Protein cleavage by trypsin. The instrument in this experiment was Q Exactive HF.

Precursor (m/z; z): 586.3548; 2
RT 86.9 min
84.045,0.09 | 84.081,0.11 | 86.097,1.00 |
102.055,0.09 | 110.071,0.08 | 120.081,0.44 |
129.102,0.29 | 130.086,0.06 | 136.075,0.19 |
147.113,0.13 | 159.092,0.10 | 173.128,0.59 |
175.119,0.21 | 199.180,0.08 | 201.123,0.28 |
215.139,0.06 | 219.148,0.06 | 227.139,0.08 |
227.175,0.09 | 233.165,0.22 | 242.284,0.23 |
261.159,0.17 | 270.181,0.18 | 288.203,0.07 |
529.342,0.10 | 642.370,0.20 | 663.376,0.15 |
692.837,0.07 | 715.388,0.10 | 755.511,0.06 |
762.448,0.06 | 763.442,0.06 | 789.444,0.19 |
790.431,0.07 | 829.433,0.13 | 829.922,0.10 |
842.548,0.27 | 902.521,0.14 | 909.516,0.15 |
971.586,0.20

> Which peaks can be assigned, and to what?
| m/z | ion |
|---|---|
| 175.119 | y1 |
| 288.203 | y2 |
| 529.342 | y4 |
| 755.511 | y6 |
| 842.548 | y7 |
| 971.586 | y8 |
| 201.123 | b2 |
| 173.128 | a2 |
| 84.045 | immonium E-H2O |
| 86.097 | immonium L/I |
| 102.055 | immonium E |

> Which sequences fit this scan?
SLESILQLLR (confident)

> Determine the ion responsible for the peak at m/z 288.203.
The ion observed at m/z 288.203 is y2. It represents the last 2 residues (LR), charge 1+.

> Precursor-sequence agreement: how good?
The calculated m/z equals 586.3559; accordingly, the error equals -1.9 ppm.

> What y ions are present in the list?
y1, y2, y4, y6, y7 and y8.